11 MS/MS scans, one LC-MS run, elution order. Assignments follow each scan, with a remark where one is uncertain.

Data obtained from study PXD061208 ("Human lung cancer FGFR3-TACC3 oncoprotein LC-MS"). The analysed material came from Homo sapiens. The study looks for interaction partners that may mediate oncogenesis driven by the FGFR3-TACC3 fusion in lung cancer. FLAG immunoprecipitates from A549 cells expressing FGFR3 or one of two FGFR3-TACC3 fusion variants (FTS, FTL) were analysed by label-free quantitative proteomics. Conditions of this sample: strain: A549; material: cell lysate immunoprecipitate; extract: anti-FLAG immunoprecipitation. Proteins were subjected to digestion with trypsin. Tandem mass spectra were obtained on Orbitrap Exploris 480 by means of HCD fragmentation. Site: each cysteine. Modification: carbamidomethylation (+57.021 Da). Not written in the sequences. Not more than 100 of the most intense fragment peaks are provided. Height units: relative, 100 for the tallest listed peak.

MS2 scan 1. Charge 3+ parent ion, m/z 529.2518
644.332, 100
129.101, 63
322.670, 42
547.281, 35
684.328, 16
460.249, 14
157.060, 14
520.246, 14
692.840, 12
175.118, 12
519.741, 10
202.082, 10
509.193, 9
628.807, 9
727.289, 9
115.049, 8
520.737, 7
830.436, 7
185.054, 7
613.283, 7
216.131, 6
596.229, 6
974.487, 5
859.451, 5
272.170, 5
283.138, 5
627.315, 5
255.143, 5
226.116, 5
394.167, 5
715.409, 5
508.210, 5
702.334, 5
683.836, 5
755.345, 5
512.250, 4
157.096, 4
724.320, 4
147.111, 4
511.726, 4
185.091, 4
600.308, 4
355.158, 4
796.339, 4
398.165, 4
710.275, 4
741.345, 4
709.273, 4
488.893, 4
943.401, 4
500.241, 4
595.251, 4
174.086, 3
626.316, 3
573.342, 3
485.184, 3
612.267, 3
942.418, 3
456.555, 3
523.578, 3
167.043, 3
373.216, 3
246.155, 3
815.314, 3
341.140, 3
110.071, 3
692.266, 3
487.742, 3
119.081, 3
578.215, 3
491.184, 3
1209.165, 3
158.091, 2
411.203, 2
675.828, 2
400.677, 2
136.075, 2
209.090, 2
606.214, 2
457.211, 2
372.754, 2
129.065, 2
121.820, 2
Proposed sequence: SNQN[Ammonia-loss]GKDSKPSSTPR 70%
Peak annotations: 157.096: internal PS-CO; 158.091: y1-NH3; 174.086: a2; 175.118: y1; 185.054: b2-NH3; 185.091: internal PS; 202.082: b2; 216.131: internal SK; 255.143: y2-NH3; 272.170: y2; 283.138: internal N[Ammonia-loss]GK; 322.670: y6++; 373.216: y3; 398.165: internal N[Ammonia-loss]GKD; 460.249: y4; 487.742: y9++; 500.241: y14+++; 511.726: b10-NH3++; 520.246: b10++; 523.578: prec-NH3+++; 547.281: y5; 595.251: b6-NH3; 612.267: b6; 626.316: y6-H2O; 627.315: y6-NH3; 628.807: y12++; 644.332: y6; 683.836: y13-H2O++; 684.328: y13-NH3++; 692.840: y13++; 709.273: b7-H2O; 710.275: b7-NH3; 727.289: b7; 741.345: y14-NH3++; 859.451: y8; 942.418: b9; 974.487: y9

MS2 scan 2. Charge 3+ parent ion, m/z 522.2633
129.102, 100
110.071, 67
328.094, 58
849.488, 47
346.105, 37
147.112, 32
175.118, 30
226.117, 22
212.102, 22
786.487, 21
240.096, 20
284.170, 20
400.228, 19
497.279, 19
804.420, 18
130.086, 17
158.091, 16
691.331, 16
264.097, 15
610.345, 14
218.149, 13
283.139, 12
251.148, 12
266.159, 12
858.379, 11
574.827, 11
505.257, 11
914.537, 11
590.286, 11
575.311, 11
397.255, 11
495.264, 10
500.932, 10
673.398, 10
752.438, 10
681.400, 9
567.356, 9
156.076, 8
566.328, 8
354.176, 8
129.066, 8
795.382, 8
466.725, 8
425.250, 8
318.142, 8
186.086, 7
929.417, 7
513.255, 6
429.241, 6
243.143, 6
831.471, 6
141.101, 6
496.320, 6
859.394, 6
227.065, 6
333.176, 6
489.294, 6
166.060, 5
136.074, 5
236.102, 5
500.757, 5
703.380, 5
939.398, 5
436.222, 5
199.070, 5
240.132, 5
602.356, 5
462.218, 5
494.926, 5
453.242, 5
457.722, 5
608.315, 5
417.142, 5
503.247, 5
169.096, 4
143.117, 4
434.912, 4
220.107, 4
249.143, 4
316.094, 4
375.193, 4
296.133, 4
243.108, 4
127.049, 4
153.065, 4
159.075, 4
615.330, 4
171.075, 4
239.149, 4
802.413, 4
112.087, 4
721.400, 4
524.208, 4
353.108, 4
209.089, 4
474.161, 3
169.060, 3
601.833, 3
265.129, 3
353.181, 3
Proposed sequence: ES[Dehydrated]M[Oxidation]AGNKPANAVLHK 55%; E[Dehydrated]SM[Oxidation]AGNKPANAVLHK 35%
Protein match: Chromodomain-helicase-DNA-binding protein 4 (CHD4, Q14839)
Peak annotations, taking the likeliest candidate: 110.071: Imm-H; 129.102: y1-H2O; 130.086: y1-NH3; 147.112: y1; 171.075: a2; 199.070: b2; 243.108: internal AGN; 266.159: y2-H2O; 283.139: internal PAN; 284.170: y2; 328.094: b3-H2O; 346.105: b3; 354.176: internal PANA; 397.255: y3; 417.142: b4; 425.250: y8++; 453.242: internal PANAV; 474.161: b5; 489.294: y9++; 496.320: y4; 500.932: prec-CH4SO+++; 524.208: b6-CH4SO; 566.328: internal PANAVL; 567.356: y5; 574.827: y11++; 601.833: y12-NH3++; 610.345: y12++; 681.400: y6; 752.438: y7; 849.488: y8

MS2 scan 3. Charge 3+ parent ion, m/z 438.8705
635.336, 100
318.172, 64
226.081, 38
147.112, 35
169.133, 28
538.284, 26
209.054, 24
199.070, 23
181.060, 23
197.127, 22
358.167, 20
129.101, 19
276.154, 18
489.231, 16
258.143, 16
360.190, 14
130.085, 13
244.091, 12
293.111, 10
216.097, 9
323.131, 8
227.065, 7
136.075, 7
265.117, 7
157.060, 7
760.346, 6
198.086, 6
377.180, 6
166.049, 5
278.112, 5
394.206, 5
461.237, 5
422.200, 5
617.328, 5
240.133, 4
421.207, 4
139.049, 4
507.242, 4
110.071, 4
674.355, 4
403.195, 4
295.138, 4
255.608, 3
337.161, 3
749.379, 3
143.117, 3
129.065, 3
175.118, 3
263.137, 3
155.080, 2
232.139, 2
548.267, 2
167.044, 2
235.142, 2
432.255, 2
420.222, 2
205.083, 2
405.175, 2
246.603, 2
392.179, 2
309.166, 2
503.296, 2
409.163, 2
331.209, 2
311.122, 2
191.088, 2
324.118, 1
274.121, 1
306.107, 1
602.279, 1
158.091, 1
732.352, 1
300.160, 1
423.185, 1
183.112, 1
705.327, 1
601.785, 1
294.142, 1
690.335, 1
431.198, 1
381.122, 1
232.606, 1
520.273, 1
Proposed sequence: MAAHT[Dehydrated]M[Oxidation]GNATVGR 25%; M[Oxidation]AAHT[Dehydrated]MGNATVGR 15%
Peak annotations, taking the likeliest candidate: 110.071: Imm-H; 158.091: y1-NH3; 175.118: y1; 232.139: y2; 274.121: b3; 331.209: y3; 432.255: y4; 503.296: y5; 617.328: y6; 674.355: y7

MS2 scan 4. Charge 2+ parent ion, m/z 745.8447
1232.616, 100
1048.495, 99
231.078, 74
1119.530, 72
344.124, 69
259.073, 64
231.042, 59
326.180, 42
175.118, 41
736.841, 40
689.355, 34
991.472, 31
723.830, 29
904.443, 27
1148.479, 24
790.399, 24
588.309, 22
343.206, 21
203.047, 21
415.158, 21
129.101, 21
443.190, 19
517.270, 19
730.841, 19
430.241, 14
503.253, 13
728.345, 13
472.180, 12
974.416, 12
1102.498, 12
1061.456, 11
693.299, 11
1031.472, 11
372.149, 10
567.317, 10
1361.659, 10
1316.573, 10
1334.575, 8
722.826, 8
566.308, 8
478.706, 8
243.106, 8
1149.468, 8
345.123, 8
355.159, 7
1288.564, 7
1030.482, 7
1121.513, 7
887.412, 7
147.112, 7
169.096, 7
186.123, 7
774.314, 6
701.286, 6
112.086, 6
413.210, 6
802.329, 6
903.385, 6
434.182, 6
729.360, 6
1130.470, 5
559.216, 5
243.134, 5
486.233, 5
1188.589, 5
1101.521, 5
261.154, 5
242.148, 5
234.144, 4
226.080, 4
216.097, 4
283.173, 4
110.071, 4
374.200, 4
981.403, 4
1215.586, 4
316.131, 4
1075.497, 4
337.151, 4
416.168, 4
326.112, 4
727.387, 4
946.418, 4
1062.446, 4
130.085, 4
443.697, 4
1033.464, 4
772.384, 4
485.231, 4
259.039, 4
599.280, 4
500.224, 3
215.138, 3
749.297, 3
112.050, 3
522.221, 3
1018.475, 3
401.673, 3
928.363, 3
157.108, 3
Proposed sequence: M[Oxidation]E[Dehydrated]LAGSNTTASSPAR 90%
Mods: oxidation on M1 and dehydration on E2; Monoisotopic mass: 1489.6831 Da; Protein match: Bromodomain adjacent to zinc finger domain protein 2A (BAZ2A, Q9UIF9)
Peak annotations: 112.086: Imm-R-NH3; 157.108: y1-H2O; 169.096: internal PA; 175.118: y1; 216.097: internal NT; 231.078: a2; 242.148: internal LAG; 259.073: b2; 326.180: y3-NH3; 343.206: y3; 413.210: y4-NH3; 430.241: y4; 443.190: b4; 517.270: y5; 588.309: y6; 689.355: y7; 701.286: b7; 736.841: prec-H2O++; 772.384: y8-H2O; 790.399: y8; 802.329: b8; 887.412: y9-NH3; 903.385: b9; 904.443: y9; 946.418: a10; 974.416: b10; 991.472: y10; 1030.482: y11-H2O; 1031.472: y11-NH3; 1048.495: y11; 1061.456: b11; 1101.521: y12-H2O; 1102.498: y12-NH3; 1119.530: y12; 1130.470: b12-H2O; 1148.479: b12; 1215.586: y13-NH3; 1232.616: y13; 1316.573: b14

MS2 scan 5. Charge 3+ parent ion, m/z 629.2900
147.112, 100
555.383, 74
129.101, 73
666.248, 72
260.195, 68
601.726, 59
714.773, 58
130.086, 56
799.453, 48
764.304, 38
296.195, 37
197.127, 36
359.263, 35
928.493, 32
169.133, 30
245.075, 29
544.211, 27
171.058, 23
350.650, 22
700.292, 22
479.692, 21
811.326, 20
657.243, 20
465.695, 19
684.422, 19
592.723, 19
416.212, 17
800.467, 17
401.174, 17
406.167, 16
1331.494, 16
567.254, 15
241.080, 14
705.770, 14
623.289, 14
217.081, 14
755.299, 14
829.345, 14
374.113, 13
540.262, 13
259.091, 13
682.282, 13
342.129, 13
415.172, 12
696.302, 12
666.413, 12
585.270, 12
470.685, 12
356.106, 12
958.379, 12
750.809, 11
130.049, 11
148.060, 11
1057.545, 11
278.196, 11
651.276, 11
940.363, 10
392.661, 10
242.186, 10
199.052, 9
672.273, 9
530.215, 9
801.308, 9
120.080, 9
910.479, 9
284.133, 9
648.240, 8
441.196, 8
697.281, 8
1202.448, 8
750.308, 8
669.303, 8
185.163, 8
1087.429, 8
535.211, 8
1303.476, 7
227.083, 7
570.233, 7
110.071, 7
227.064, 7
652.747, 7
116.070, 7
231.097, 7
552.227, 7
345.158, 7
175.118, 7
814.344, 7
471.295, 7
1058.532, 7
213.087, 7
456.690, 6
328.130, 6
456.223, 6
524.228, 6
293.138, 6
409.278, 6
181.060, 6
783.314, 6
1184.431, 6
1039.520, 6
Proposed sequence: M[Oxidation]PT[Dehydrated]KEDEEEDEPVVIK 55%; M[Oxidation]PTKE[Dehydrated]DEEEDEPVVIK 20%
Peak annotations, taking the likeliest candidate: 129.101: y1-H2O; 130.086: y1-NH3; 147.112: y1; 169.133: internal PV-CO; 197.127: internal PV; 217.081: internal ED-CO; 227.064: internal ED-H2O; 227.083: b2-H2O; 231.097: internal EE-CO; 241.080: internal EE-H2O; 242.186: y2-H2O; 245.075: internal ED; 259.091: internal EE; 260.195: y2; 278.196: y5++; 284.133: b5-H2O++; 293.138: b5++; 296.195: internal PVV; 328.130: b3; 342.129: internal DEP; 350.650: b6++; 359.263: y3; 406.167: b7-H2O++; 409.278: internal PVVI; 415.172: b7++; 441.196: internal DEPV; 456.223: b4; 470.685: b8-H2O++; 479.692: b8++; 535.211: b9-H2O++; 544.211: b9++; 555.383: y5; 567.254: b5-H2O; 585.270: b5; 592.723: b10-H2O++; 601.726: b10++; 623.289: prec-H2O+++; 657.243: b11-H2O++; 666.248: b11++; 666.413: y6-H2O; 682.282: b6-H2O; 684.422: y6; 700.292: b6; 705.770: b12-H2O++; 714.773: b12++; 755.299: b13-H2O++; 764.304: b13++; 799.453: y7; 811.326: b7-H2O; 910.479: y8-H2O; 928.493: y8; 940.363: b8-H2O; 958.379: b8; 1039.520: y9-H2O; 1057.545: y9; 1087.429: b9; 1184.431: b10-H2O; 1202.448: b10; 1331.494: b11

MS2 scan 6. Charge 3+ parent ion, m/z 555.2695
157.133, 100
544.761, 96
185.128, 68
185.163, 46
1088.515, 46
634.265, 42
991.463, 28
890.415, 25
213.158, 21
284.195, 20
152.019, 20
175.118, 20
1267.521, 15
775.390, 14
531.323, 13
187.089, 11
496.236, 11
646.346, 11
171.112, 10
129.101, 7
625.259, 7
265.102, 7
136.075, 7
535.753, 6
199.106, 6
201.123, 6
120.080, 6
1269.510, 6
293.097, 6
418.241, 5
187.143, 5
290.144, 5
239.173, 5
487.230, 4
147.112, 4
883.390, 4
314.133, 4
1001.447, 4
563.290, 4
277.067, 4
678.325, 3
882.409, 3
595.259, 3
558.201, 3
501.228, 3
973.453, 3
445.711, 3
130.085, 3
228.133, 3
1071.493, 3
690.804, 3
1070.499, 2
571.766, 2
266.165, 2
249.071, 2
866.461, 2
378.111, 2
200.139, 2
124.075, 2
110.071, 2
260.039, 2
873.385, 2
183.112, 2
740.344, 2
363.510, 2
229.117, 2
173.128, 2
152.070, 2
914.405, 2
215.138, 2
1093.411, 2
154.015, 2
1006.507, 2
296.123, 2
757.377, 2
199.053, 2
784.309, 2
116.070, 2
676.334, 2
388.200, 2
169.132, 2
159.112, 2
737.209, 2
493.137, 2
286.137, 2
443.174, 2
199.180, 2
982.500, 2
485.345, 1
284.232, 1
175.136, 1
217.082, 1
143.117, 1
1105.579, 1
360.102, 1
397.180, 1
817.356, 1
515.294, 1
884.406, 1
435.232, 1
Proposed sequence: unassigned

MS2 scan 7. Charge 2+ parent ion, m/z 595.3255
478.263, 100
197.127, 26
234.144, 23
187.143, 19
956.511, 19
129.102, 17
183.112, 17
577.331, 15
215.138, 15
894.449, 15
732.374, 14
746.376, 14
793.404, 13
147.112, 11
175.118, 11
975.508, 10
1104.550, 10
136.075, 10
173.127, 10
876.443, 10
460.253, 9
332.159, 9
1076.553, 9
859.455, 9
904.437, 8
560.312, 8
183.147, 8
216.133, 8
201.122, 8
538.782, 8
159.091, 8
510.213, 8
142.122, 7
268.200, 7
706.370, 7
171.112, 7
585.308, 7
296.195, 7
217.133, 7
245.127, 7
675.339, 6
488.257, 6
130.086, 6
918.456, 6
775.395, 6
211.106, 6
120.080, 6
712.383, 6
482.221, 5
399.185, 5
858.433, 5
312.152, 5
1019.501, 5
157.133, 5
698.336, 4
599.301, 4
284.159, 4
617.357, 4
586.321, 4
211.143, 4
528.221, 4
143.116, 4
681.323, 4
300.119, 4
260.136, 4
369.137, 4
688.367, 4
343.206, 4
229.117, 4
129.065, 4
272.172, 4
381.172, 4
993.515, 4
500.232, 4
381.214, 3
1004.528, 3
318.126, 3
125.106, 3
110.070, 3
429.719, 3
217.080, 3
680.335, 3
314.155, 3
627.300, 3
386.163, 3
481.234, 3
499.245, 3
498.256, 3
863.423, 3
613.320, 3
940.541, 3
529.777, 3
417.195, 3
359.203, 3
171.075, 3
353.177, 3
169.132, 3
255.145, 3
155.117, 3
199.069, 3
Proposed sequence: ITVT[Dehydrated]SEVPFSK 75%; ITVTS[Dehydrated]EVPFSK 5%
Peak annotations, taking the likeliest candidate: 120.080: Imm-F; 129.102: y1-H2O; 130.086: y1-NH3; 147.112: y1; 155.117: internal VT[Dehydrated]-CO; 171.075: internal T[Dehydrated]S; 173.127: internal TV-CO; 183.112: internal VT[Dehydrated]; 187.143: a2; 197.127: b2-H2O; 199.069: internal SE-H2O; 201.122: internal TV; 211.106: internal EV-H2O; 215.138: b2; 216.133: y2-H2O; 217.080: internal SE; 217.133: internal PF-CO; 229.117: internal EV; 234.144: y2; 245.127: internal PF; 284.159: internal TVT[Dehydrated]; 296.195: b3-H2O; 300.119: internal T[Dehydrated]SE; 332.159: internal PFS; 381.214: y3; 399.185: internal VT[Dehydrated]SE; 429.719: y8-H2O++; 460.253: y4-H2O; 478.263: y4; 488.257: y9++; 529.777: y10-H2O++; 538.782: y10++; 577.331: y5; 586.321: prec-H2O++; 613.320: b6; 688.367: y6-H2O; 706.370: y6; 712.383: b7; 775.395: y7-H2O; 793.404: y7; 858.433: y8-H2O; 876.443: y8; 956.511: b9; 975.508: y9; 1076.553: y10

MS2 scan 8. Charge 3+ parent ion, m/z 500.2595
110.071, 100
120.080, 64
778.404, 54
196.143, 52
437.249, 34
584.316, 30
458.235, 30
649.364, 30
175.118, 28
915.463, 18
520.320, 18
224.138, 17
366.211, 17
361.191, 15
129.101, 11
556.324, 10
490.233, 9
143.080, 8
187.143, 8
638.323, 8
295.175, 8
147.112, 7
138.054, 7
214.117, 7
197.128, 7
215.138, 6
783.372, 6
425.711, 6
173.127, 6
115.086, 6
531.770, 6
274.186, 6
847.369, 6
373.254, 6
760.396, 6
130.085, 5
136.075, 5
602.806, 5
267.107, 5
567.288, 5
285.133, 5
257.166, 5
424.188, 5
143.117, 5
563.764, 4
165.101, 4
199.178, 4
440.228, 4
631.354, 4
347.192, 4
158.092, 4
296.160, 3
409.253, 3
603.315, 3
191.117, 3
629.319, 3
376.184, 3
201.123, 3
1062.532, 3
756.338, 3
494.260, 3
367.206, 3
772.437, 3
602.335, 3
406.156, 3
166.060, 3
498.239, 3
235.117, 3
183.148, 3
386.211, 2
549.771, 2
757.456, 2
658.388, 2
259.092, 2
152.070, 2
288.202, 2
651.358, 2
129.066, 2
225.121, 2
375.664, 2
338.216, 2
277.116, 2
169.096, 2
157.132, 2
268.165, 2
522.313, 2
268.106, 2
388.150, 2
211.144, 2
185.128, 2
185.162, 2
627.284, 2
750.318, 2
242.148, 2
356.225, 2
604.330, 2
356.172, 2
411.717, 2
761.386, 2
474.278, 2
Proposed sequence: unassigned

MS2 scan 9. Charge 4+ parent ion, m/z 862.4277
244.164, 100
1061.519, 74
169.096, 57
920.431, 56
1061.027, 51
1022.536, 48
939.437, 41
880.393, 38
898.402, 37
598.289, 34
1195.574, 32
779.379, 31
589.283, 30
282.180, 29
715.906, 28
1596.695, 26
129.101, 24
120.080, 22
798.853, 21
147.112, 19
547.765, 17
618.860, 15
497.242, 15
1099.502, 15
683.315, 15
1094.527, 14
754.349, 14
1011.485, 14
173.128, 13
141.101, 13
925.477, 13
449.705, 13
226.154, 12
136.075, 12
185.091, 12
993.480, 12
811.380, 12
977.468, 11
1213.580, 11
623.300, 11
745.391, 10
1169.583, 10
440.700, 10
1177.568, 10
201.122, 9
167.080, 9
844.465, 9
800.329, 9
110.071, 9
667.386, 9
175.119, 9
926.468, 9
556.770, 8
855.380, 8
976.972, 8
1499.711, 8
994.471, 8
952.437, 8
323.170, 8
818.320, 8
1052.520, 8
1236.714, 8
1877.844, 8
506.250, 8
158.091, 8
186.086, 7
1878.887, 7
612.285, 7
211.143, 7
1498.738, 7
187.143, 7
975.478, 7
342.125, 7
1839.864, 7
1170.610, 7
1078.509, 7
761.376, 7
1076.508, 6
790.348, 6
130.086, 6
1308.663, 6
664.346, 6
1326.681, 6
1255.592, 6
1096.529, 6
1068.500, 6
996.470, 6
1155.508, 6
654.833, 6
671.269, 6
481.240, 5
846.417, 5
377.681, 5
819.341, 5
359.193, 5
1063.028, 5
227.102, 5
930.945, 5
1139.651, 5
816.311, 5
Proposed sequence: PGPAGTMAAGSITTLPALPEDGGSGAFPPGHFKDPK 99%
Mods: none; Monoisotopic mass: 3445.6976 Da; Protein match: Fibroblast growth factor 2 (FGF2, P09038)
Peak annotations: 110.071: Imm-H; 120.080: Imm-F; 129.101: y1-H2O; 130.086: y1-NH3; 141.101: internal PA-CO; 147.112: y1; 169.096: internal PA; 173.128: internal SI-CO; 201.122: internal SI; 211.143: internal LP; 226.154: y2-H2O; 227.102: internal PE; 244.164: y2; 282.180: internal LPA; 323.170: b4; 342.125: internal PED; 359.193: y3; 481.240: b6; 612.285: b7; 623.300: internal PALPED; 683.315: b8; 754.349: b9; 811.380: b10; 880.393: b11-H2O; 898.402: b11; 920.431: y18++; 925.477: y8; 976.972: y19++; 977.468: y19++ 13C; 993.480: b12-H2O; 1011.485: b12; 1022.536: y9; 1052.520: y21-NH3++; 1061.027: y21++; 1068.500: b34+++; 1094.527: b13-H2O; 1195.574: b14-H2O; 1213.580: b14; 1308.663: b15-H2O; 1326.681: b15; 1498.738: y15; 1839.864: y18

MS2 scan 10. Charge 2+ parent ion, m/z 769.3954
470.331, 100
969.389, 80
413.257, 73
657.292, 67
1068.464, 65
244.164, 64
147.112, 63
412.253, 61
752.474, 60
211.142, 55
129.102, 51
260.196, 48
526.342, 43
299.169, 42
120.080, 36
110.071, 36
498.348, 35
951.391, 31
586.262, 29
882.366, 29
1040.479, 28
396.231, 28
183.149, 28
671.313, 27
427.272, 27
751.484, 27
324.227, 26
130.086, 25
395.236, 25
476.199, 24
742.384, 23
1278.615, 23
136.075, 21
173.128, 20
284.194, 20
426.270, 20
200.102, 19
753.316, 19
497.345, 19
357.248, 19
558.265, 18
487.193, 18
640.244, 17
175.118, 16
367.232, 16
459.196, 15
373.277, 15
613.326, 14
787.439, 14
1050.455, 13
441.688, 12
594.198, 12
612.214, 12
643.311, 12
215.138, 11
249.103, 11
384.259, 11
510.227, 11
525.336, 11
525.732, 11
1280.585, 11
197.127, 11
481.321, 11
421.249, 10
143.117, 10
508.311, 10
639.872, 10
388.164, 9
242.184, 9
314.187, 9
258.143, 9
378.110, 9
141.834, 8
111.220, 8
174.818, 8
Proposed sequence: M[Oxidation]FES[Dehydrated]FIESVPLLK 35%; M[Oxidation]FE[Dehydrated]SFIESVPLLK 25%; M[Oxidation]FESFIE[Dehydrated]SVPLLK 15%; M[Oxidation]FESFIES[Dehydrated]VPLLK 10%
Protein match: cAMP-dependent protein kinase type II-alpha regulatory subunit (PRKAR2A, P13861)
Peak annotations, taking the likeliest candidate: 120.080: Imm-F; 129.102: y1-H2O; 130.086: y1-NH3; 147.112: y1; 242.184: y2-H2O; 260.196: y2; 324.227: internal PLL; 373.277: y3; 470.331: y4; 640.244: b5; 753.316: b6; 882.366: b7; 951.391: b8-H2O; 969.389: b8; 1050.455: b9-H2O; 1068.464: b9; 1278.615: b11

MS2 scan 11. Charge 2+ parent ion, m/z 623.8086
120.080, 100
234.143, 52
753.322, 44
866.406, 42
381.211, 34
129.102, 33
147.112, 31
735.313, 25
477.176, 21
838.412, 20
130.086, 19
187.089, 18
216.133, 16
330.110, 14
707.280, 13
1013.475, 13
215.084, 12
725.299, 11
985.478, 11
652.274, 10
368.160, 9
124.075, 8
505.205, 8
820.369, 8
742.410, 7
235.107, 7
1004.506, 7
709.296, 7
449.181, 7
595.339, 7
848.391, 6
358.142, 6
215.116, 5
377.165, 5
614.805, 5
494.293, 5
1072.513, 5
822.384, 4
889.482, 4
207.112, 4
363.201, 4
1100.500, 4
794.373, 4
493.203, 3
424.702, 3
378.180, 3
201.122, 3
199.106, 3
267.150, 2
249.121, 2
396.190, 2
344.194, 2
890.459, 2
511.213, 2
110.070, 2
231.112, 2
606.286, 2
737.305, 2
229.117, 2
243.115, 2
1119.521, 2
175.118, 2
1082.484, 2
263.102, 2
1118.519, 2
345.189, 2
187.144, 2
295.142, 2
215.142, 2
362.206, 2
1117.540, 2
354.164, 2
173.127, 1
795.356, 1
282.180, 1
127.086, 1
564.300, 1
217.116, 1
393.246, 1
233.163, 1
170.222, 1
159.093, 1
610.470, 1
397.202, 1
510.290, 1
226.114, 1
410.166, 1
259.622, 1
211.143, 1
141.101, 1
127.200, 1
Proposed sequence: M[Oxidation]LD[Dehydrated]FFTIFSK 25%
Peak annotations: 120.080: Imm-F; 129.102: y1-H2O; 130.086: y1-NH3; 147.112: y1; 207.112: internal FS-CO; 216.133: y2-H2O; 217.116: y2-NH3; 231.112: internal FT-H2O; 234.143: y2; 235.107: internal FS; 243.115: b2-H2O; 249.121: internal FT; 267.150: internal FF-CO; 295.142: internal FF; 344.194: internal FTI-H2O; 358.142: b3; 362.206: internal FTI; 363.201: y3-H2O; 378.180: internal FFT-H2O; 381.211: y3; 396.190: internal FFT; 493.203: internal D[Dehydrated]FFT; 494.293: y4; 505.205: b4; 595.339: y5; 614.805: prec-H2O++; 652.274: b5; 735.313: b6-H2O; 742.410: y6; 753.322: b6; 838.412: a7; 848.391: b7-H2O; 866.406: b7; 889.482: y7; 985.478: a8; 1013.475: b8; 1072.513: a9; 1082.484: b9-H2O; 1100.500: b9